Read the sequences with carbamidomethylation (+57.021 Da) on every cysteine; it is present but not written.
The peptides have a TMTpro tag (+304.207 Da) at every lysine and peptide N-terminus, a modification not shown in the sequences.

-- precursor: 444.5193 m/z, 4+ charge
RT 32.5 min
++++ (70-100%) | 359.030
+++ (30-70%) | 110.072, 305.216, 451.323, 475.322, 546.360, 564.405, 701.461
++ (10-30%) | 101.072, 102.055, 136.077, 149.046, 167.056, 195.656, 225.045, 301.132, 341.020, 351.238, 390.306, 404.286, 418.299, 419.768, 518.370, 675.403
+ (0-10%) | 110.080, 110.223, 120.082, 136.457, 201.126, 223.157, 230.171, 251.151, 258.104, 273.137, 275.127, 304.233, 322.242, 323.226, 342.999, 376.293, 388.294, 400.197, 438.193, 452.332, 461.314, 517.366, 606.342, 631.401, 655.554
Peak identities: 451.323 (y(1) +K) | 564.405 (y(2) +L) | 701.461 (y(3) +H) | 351.238 (y(3)++) | 419.768 (y(4)++ +H) | 418.299 (b(1) +I) | 475.322 (b(2) +G) | 546.360 (b(3) +A) | 675.403 (b(4) +E) | 606.342 (y(7)-H2O++) | 390.306 (a(1)) | 518.370 (a(3)) | 223.157 (internal HL-CO) | 251.151 (internal HL) | 273.137 (internal YH-CO) | 275.127 (internal HH) | 301.132 (internal YH) | 400.197 (internal VYH) | 438.193 (internal YHH) | 102.055 (E immonium) | 110.072 (H immonium) | 136.077 (Y immonium) | 305.216 (tag ion)
Proposed peptides:
- IGAEVYHHLK (firm)
Elemental formula: C70[13C]14H133N17[15N]4O20 | Monoisotopic mass: 1774.0387 Da | Cleavages seen: 8 of 9 | Protein: Beta-enolase (Eno3, P21550)

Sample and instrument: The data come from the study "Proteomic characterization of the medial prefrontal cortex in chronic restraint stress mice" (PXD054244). Taxonomy: Mus musculus. Sample conditions: material: medial prefrontal cortex. For digestion, trypsin was used. Instrument of acquisition: Orbitrap Fusion Lumos.